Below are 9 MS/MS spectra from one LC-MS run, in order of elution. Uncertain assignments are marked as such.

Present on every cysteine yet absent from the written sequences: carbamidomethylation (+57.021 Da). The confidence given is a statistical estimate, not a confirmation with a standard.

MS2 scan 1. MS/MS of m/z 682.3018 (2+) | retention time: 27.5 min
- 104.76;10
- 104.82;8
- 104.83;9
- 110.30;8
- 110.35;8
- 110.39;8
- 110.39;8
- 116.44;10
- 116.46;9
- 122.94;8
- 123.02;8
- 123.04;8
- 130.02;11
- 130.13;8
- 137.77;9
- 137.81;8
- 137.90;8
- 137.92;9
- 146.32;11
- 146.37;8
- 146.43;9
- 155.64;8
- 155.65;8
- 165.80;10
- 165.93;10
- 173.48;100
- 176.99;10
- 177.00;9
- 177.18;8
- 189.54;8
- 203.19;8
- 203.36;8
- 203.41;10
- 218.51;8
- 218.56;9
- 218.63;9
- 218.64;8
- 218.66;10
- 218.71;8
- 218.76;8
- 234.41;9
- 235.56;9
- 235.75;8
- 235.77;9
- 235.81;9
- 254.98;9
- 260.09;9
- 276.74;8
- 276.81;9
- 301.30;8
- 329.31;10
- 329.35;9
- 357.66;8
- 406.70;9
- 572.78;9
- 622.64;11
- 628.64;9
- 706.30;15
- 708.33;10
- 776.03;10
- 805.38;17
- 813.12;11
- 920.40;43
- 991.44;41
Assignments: 706.30 = y6; 805.38 = y7; 920.40 = y8; 991.44 = y9; 260.09 = b3
Peptide matches:
- DGSLADVDEDTAR, very likely, 90%
Calculated monoisotopic mass: 1362.5899 Da; Mass error: -0.6 ppm; Explained intensity: 17%; Protein: HD domain protein (DVU_2551, Q728Q2); Location: 83-95; Stretches of unproven order: D1-S3, D8-R13

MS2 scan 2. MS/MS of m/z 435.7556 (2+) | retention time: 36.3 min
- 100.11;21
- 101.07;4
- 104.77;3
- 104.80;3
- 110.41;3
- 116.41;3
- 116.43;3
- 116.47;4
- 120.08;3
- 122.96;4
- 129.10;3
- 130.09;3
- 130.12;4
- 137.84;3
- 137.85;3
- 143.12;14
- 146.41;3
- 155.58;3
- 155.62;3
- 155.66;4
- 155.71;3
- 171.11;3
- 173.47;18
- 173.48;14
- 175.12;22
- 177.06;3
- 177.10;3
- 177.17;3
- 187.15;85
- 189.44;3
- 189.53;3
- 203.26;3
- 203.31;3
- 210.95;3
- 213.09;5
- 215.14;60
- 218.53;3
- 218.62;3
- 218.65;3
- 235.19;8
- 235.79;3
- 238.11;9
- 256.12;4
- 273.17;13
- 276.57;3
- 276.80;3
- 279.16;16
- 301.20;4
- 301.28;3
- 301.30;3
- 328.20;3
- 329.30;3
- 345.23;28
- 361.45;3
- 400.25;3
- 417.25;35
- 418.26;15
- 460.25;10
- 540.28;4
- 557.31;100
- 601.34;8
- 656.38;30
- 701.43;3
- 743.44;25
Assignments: 175.12 = y1; 345.23 = y3; 460.25 = y4; 557.31 = y5; 279.16 = y5 2+; 656.38 = y6; 215.14 = b2; 328.20 = y3-NH3; 540.28 = y5-NH3; 187.15 = a2; 143.12 = internal VA-CO; 171.11 = internal VA; 213.09 = internal PD
Peptide matches:
- TLVPDVAR, near certain, 99%
Calculated monoisotopic mass: 869.4971 Da; Mass error: -0.5 ppm; Explained intensity: 56%; Protein: Carbamoyl phosphate synthase large chain (carB, Q72FQ1); Location: 959-966; Stretches of unproven order: T1-L2, V6-A7

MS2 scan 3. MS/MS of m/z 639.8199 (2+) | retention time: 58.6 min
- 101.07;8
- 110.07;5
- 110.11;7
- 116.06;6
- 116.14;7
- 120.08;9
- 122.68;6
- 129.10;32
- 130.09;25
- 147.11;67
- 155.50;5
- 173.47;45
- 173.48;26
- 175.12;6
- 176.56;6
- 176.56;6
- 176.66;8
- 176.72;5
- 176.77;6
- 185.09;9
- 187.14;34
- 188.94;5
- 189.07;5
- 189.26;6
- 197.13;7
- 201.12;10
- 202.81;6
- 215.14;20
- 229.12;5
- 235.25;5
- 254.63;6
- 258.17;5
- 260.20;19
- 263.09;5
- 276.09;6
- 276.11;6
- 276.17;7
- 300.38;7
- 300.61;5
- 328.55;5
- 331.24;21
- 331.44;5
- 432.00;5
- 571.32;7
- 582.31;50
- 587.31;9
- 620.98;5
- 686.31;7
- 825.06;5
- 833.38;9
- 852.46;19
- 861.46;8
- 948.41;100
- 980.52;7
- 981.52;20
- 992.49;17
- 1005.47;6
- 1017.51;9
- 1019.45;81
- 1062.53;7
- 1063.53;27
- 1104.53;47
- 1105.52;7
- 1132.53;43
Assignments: 147.11 = y1; 260.20 = y2; 331.24 = y3; 582.31 = y10 2+; 229.12 = b2; 686.31 = b6; 833.38 = b7; 948.41 = b8; 1019.45 = b9; 1132.53 = b10; 129.10 = y1-H2O; 130.09 = y1-NH3; 201.12 = a2; 1104.53 = a10; 120.08 = F immonium
Peptide matches:
- DIGRDEFDALK, near certain, 99%
Calculated monoisotopic mass: 1277.6252 Da; Mass error: +0.1 ppm; Explained intensity: 53%; Protein: PBS lyase HEAT domain protein repeat-containing protein (DVU_2077, Q72AC0); Location: 90-100; Stretches of unproven order: G3-E6

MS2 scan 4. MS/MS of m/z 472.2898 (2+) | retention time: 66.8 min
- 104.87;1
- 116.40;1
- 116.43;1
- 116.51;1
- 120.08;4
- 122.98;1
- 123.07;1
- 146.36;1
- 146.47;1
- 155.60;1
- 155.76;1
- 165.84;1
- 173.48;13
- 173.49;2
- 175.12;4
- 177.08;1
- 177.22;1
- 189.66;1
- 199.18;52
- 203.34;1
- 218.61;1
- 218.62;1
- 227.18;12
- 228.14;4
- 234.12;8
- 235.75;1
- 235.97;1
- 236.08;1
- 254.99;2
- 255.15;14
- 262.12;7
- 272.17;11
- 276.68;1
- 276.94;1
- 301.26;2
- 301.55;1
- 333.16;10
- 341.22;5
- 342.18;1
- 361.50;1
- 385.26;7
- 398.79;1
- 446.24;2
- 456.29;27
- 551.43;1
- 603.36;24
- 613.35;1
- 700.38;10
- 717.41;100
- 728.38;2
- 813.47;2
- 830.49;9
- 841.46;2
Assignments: 175.12 = y1; 272.17 = y2; 385.26 = y3; 456.29 = y4; 603.36 = y5; 717.41 = y6; 830.49 = y7; 227.18 = b2; 341.22 = b3; 255.15 = y2-NH3; 700.38 = y6-NH3; 813.47 = y7-NH3; 199.18 = a2; 228.14 = internal IN; 234.12 = internal NF-CO; 262.12 = internal NF; 333.16 = internal NFA; 446.24 = internal INFA; 120.08 = F immonium
Peptide matches:
- LINFALPR, near certain, 99%
Calculated monoisotopic mass: 942.5651 Da; Mass error: -0.0 ppm; Explained intensity: 85%; Protein: Large ribosomal subunit protein uL5 (rplE, Q72CG8); Location: 103-110; Stretches of unproven order: none

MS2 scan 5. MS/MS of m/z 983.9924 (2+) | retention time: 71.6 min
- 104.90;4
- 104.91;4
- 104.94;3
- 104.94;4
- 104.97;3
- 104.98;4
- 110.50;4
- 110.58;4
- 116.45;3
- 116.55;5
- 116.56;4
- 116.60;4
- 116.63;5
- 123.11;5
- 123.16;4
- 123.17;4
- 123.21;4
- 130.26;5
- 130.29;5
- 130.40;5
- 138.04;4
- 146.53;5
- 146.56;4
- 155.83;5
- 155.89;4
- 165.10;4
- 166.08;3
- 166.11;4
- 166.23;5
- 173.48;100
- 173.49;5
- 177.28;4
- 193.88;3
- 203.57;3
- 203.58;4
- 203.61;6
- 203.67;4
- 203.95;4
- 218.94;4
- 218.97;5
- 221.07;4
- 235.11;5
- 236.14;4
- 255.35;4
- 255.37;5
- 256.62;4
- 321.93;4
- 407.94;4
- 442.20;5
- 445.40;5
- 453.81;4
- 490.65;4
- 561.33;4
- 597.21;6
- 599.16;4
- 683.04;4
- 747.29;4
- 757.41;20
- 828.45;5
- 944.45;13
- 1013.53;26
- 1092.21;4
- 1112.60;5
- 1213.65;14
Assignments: 757.41 = y7; 828.45 = y8; 1013.53 = y10; 1112.60 = y11; 1213.65 = y12; 235.11 = b2
Peptide matches:
- SFADYAVTVGQAPEGVEVK, very likely, 90%
Calculated monoisotopic mass: 1965.9684 Da; Mass error: +1.0 ppm; Explained intensity: 18%; Protein: CRISPR-associated protein, TM1801 family (DVUA0132, Q72WF7); Location: 269-287; Stretches of unproven order: S1-F2, A3-V7, G10-Q11, P13-K19

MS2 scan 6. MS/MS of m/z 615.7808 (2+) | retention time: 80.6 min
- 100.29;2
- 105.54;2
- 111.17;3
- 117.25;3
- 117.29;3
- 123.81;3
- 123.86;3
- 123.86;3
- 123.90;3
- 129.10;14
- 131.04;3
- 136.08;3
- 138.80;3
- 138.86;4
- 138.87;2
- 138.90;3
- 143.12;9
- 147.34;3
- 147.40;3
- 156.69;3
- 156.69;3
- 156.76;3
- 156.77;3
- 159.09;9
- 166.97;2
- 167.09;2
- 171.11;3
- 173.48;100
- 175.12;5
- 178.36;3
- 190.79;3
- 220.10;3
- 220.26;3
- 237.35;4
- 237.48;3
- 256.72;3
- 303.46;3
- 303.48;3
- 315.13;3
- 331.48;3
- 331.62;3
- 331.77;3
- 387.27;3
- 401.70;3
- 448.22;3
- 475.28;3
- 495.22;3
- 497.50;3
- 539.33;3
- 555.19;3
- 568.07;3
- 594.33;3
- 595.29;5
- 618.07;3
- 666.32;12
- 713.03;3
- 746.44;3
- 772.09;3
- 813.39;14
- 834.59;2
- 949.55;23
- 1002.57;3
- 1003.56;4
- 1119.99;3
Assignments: 175.12 = y1; 448.22 = y4; 595.29 = y5; 666.32 = y6; 813.39 = y7; 159.09 = W immonium
Peptide matches:
- SGSWFAFGSER, very likely, 90%
Calculated monoisotopic mass: 1229.5465 Da; Mass error: +0.4 ppm; Explained intensity: 14%; Protein: Protein RecA (recA, P62214); Location: 295-305; Stretches of unproven order: S1-W4, G8-E10

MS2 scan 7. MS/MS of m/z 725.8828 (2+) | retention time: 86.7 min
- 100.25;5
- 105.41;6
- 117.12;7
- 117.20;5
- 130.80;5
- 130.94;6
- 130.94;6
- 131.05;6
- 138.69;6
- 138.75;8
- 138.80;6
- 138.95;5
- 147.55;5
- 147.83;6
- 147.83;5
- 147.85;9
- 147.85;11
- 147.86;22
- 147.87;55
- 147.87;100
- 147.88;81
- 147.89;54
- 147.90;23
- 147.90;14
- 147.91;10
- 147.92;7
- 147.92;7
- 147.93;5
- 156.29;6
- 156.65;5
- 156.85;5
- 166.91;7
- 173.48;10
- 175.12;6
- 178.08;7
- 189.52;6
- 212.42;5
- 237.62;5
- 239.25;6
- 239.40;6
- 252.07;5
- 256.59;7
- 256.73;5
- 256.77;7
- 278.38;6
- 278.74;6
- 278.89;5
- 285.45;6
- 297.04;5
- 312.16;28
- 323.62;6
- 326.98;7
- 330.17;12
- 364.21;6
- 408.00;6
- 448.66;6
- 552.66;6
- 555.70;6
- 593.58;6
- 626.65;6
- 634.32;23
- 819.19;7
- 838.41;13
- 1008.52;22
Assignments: 634.32 = y5; 838.41 = y7; 1008.52 = y9; 330.17 = b3; 312.16 = b3-H2O
Peptide matches:
- DTLIAVGFPENFK, very likely, 90%
Calculated monoisotopic mass: 1449.7504 Da; Mass error: +0.5 ppm; Explained intensity: 13%; Protein: Potassium uptake protein, TrkA family (DVU_1606, Q72BM9); Location: 332-344; Stretches of unproven order: D1-L3, A5-V6, G7-F8, P9-K13

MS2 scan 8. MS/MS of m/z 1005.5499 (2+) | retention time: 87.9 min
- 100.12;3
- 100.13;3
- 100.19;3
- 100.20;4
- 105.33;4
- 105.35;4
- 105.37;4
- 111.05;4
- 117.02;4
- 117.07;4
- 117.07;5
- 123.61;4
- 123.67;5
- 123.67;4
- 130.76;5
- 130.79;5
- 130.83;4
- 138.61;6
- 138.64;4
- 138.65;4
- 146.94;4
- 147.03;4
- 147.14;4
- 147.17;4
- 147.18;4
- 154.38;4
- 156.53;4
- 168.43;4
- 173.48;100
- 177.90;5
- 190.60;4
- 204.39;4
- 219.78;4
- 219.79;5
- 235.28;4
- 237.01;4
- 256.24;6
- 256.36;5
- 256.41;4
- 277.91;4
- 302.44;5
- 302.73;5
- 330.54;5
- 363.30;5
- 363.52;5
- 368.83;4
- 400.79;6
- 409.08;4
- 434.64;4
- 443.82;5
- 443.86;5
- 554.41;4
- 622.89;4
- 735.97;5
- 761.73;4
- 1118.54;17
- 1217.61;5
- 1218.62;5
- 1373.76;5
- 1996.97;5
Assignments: 1118.54 = y11; 1217.61 = y12; 1218.62 = y12 13C
Peptide matches:
- GLEAPVLLVTGNPSLDTASR, toss-up, 60%
- other, toss-up, 40%

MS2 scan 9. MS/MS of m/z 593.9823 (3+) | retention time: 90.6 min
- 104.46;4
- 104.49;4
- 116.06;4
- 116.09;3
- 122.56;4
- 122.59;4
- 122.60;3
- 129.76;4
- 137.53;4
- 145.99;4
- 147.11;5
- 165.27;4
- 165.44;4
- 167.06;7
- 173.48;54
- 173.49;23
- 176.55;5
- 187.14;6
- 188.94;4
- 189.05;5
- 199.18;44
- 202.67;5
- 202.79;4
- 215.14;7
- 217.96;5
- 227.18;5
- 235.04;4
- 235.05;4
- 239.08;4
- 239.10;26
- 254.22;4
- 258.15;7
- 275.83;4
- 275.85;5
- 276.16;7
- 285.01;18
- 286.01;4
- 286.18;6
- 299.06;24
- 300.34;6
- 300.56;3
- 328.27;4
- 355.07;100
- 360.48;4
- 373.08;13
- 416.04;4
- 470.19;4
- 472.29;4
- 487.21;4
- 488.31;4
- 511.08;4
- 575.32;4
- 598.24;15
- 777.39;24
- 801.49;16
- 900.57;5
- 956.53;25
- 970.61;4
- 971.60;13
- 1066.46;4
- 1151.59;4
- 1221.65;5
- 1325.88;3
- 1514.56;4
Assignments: 147.11 = y1; 276.16 = y2; 488.31 = y4; 956.53 = y8; 1221.65 = y10; 777.39 = y13 2+; 227.18 = b2; 258.15 = y2-H2O; 199.18 = a2
Peptide matches:
- LICATHQPLEELVEK, very likely, 90%
Calculated monoisotopic mass: 1778.9237 Da; Mass error: +0.8 ppm; Explained intensity: 21%; Protein: Nif-specific regulatory protein (nifA-1, Q72AP3); Location: 346-360; Stretches of unproven order: C3-T5, H6-Q7, P8-E11, L12-V13

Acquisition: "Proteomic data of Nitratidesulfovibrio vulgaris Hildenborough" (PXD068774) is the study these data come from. The sample material stems from Nitratidesulfovibrio vulgaris str. Hildenborough. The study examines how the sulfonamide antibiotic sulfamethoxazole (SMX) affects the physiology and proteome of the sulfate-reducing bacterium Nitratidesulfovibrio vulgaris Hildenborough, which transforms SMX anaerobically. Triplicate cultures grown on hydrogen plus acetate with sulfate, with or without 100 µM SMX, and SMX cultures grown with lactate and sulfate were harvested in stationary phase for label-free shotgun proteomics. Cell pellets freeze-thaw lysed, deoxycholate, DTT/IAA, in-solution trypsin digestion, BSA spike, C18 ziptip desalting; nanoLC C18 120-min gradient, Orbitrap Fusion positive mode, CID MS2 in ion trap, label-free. Sample conditions: strain: Hildenborough DSM 644; material: whole cell pellet; treatment: no sulfamethoxazole; dose: 0 µM; medium: hydrogen, acetate, sulfate; time: day 31, late stationary phase; extract: tryptic digest of crude extract. The proteins were cleaved with trypsin. Mass spectrometer: Orbitrap Fusion. Fragmentation method: HCD.